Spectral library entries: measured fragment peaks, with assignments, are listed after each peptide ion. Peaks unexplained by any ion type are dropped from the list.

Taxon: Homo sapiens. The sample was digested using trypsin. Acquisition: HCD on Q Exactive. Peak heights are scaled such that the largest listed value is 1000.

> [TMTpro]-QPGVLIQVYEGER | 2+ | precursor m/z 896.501
101.071 (62) <Q immonium>; 112.087 (44) <R-NH3 immonium>; 136.076 (98) <Y immonium>; 155.081 (144) <PG internal>; 158.092 (84) <y1-NH3>
175.119 (346) <y1>; 228.134 (43) <QV internal>; 242.150 (53) <IQ internal>; 254.150 (236) <PGV internal>; 305.214 (320) <whole tag>
344.157 (56) <y3-NH3>; 355.234 (64) <LIQ internal>; 361.183 (366) <y3>; 367.234 (254) <PGVL internal>; 405.278 (444) <a1>
433.273 (1000) <b1>; 480.318 (120) <PGVLI internal>; 490.225 (43) <y4>; 587.347 (74) <b3>; 608.377 (148) <PGVLIQ internal>
636.262 (43) <y5-NH3>; 653.288 (70) <y5>; 658.421 (55) <a4>; 686.415 (163) <b4>; 752.358 (77) <y6>
799.499 (141) <b5>; 880.417 (87) <y7>; 912.584 (51) <b6>; 993.500 (81) <y8>; 1106.584 (98) <y9>
1262.674 (53) <y11>; 1342.705 (58) <y12-NH3>; 1359.727 (736) <y12>
Probability: 99%

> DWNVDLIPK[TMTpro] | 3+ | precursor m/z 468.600
159.092 (223) <W immonium>; 186.124 (181) <NV-CO internal>; 187.107 (17) <VD-CO internal>; 201.123 (94) <DL-CO internal>; 214.119 (239) <NV internal>
215.103 (33) <VD internal>; 229.118 (62) <DL internal>; 274.118 (373) <a2>; 274.690 (596) <y2²⁺>; 284.103 (210) <b2-H2O>
301.129 (103) <WN internal>; 302.113 (438) <b2>; 305.214 (87) <whole tag>; 329.145 (250) <NVD internal>; 388.161 (33) <a3>
398.146 (49) <b3-H2O>; 416.156 (285) <b3>; 442.229 (19) <NVDL internal>; 451.320 (971) <y1>; 487.230 (30) <a4>
498.197 (36) <b4-NH3>; 515.225 (107) <b4>; 548.373 (1000) <y2>; 613.225 (48) <b5-NH3>; 630.252 (46) <b5>
726.306 (31) <b6-NH3>; 743.334 (25) <b6>
Probability: 99%

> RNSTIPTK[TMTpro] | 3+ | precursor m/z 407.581
112.087 (139) <R-NH3 immonium>; 254.125 (119) <b2-NH3>; 271.151 (180) <b2>; 305.214 (156) <whole tag>; 325.214 (136) <y3²⁺>
340.173 (90) <b3-H2O>; 358.184 (121) <b3>; 431.237 (551) <a4>; 441.221 (536) <b4-H2O>; 451.321 (617) <y1>
459.232 (970) <b4>; 544.321 (1000) <a5>; 552.369 (752) <y2>; 572.315 (282) <b5>; 631.411 (58) <y3-H2O>
649.422 (287) <y3>
Probability: 99%